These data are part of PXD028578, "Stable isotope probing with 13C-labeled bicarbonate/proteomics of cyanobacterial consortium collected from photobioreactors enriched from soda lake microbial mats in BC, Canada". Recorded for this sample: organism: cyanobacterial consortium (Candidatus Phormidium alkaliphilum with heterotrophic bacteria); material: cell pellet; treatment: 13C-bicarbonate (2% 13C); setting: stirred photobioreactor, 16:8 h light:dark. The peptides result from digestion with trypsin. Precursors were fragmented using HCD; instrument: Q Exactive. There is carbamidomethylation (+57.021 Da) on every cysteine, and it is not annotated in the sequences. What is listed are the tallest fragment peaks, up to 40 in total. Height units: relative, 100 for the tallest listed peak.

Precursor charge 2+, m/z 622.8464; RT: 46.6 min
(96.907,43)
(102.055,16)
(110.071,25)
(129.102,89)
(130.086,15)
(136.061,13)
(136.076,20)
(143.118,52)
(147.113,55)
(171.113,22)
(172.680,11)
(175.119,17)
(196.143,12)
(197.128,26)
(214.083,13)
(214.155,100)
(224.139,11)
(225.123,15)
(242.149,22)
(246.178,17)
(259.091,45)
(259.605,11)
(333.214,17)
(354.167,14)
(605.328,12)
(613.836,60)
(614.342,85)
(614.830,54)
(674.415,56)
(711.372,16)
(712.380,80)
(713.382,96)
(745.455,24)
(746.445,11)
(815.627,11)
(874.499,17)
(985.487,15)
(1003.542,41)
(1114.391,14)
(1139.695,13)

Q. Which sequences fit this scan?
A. QIEEAGGKVSVK
Conf.: 0.99

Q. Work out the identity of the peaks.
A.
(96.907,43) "unknown"
(102.055,16) "imm. E"
(110.071,25) "unknown"
(129.102,89) "y1-18"
(130.086,15) "y1-17"
(136.061,13) "unknown"
(136.076,20) "unknown"
(143.118,52) "unknown"
(147.113,55) "y1"
(171.113,22) "unknown"
(172.680,11) "unknown"
(175.119,17) "unknown"
(196.143,12) "unknown"
(197.128,26) "unknown"
(214.083,13) "unknown"
(214.155,100) "a2"
(224.139,11) "b2-18"
(225.123,15) "b2-17"
(242.149,22) "b2"
(246.178,17) "y2"
(259.091,45) "int(EE)"
(259.605,11) "unknown"
(333.214,17) "y3"
(354.167,14) "b3-17"
(605.328,12) "unknown"
(613.836,60) "parent-18^2+"
(614.342,85) "parent-18^2+ isotope"
(614.830,54) "unknown"
(674.415,56) "y7"
(711.372,16) "unknown"
(712.380,80) "unknown"
(713.382,96) "unknown"
(745.455,24) "y8"
(746.445,11) "unknown"
(815.627,11) "unknown"
(874.499,17) "y9"
(985.487,15) "unknown"
(1003.542,41) "y10"
(1114.391,14) "unknown"
(1139.695,13) "unknown"

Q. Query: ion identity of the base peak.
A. The m/z 214.155 peak is a2, meaning the first 2 residues (QI), charge 1+, minus CO.

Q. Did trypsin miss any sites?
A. Total missed: 1 (after K8).

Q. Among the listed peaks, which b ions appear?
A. b2.